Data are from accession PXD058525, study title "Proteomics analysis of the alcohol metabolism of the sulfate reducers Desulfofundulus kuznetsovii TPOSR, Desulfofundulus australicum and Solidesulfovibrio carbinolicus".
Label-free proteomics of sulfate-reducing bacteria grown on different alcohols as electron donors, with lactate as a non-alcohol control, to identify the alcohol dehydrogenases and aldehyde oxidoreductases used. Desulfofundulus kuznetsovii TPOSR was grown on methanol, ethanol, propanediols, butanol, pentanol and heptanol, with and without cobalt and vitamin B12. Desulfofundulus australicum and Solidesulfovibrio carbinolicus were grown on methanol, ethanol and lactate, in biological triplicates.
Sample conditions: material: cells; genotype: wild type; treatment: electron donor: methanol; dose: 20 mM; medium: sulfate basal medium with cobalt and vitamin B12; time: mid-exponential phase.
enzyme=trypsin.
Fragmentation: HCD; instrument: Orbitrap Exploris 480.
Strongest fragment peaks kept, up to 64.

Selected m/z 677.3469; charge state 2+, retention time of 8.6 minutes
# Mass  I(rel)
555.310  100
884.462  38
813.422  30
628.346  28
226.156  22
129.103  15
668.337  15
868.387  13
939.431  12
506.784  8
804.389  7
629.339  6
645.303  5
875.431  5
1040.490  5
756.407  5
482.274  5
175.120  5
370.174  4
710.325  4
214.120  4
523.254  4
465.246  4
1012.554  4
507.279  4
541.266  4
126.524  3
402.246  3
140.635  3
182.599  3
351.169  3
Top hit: EDPKAGQPEQVR
How sure: high, 99%
Alternatives: none found
PTMs: none
Precursor error: +8.0 ppm
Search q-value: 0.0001
Protein: Tim44 domain-containing protein (C3Y92_04160, A0A4P6HMY5)
Residues the ladder does not order: E1-D2, P8-E9, Q10-V11
Fragment assignments: y1 at 175.120, int PK at 226.156, y3 at 402.246, int PKAGQ at 482.274, y9²⁺ at 506.784, b5-H2O at 523.254, b5 at 541.266, y10²⁺ at 555.310, y5 at 628.346, precursor-H2O²⁺ at 668.337, y6 at 756.407, y7 at 813.422, y8 at 884.462, y9 at 1012.554